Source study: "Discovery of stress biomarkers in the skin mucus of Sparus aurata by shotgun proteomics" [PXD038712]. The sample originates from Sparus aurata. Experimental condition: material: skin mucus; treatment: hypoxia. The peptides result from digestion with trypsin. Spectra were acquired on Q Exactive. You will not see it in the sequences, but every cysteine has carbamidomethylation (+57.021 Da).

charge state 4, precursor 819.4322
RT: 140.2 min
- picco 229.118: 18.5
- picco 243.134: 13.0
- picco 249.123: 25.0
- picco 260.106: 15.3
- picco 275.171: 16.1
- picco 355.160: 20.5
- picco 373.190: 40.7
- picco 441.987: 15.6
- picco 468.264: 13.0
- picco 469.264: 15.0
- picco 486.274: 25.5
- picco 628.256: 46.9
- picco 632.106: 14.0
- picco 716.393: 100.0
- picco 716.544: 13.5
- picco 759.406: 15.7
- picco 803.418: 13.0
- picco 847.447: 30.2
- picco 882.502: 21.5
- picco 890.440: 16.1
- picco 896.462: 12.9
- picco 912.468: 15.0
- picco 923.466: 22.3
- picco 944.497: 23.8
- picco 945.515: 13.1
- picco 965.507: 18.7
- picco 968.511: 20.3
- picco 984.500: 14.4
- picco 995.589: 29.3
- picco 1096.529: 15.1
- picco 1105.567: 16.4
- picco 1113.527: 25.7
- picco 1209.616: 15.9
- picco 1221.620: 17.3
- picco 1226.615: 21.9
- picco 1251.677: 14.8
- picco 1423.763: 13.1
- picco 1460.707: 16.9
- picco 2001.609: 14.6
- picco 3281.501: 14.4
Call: QMLLPEQSADLLLEAQAATGHIIDPKTDQK
Reliability: fairly confident
Mods: none
Theoretical neutral mass: 3273.6915 Da
Cleavages seen: 12 of 29
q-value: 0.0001
Protein match: Desmoplakin b (LOC115591463, A0A671W225)
Residues the ladder does not order: Q1-M2, P5-D10, L13-E14, A15-A17, A18-T19, G20-I22, I23-D24, P25-D28, Q29-K30
Peak annotations:
- picco 229.118: 18.5 <internal-DL>
- picco 243.134: 13.0 <internal-LE>
- picco 249.123: 25.0 <none>
- picco 260.106: 15.3 <b2+>
- picco 275.171: 16.1 <y2+>
- picco 355.160: 20.5 <internal-PEQ>
- picco 373.190: 40.7 <b3+>
- picco 441.987: 15.6 <none>
- picco 468.264: 13.0 <b4-H2O+>
- picco 469.264: 15.0 <none>
- picco 486.274: 25.5 <b4+>
- picco 628.256: 46.9 <internal-PEQSAD>
- picco 632.106: 14.0 <none>
- picco 716.393: 100.0 <y6+>
- picco 716.544: 13.5 <none>
- picco 759.406: 15.7 <none>
- picco 803.418: 13.0 <y15-NH3++>
- picco 847.447: 30.2 <y16++>
- picco 882.502: 21.5 <none>
- picco 890.440: 16.1 <none>
- picco 896.462: 12.9 <none>
- picco 912.468: 15.0 <none>
- picco 923.466: 22.3 <none>
- picco 944.497: 23.8 <y8+>
- picco 945.515: 13.1 <none>
- picco 965.507: 18.7 <none>
- picco 968.511: 20.3 <y18++>
- picco 984.500: 14.4 <none>
- picco 995.589: 29.3 <none>
- picco 1096.529: 15.1 <none>
- picco 1105.567: 16.4 <none>
- picco 1113.527: 25.7 <b10+>
- picco 1209.616: 15.9 <y23-NH3++>
- picco 1221.620: 17.3 <none>
- picco 1226.615: 21.9 <b11+>
- picco 1251.677: 14.8 <y11+>
- picco 1423.763: 13.1 <y13+>
- picco 1460.707: 16.9 <none>
- picco 2001.609: 14.6 <none>
- picco 3281.501: 14.4 <none>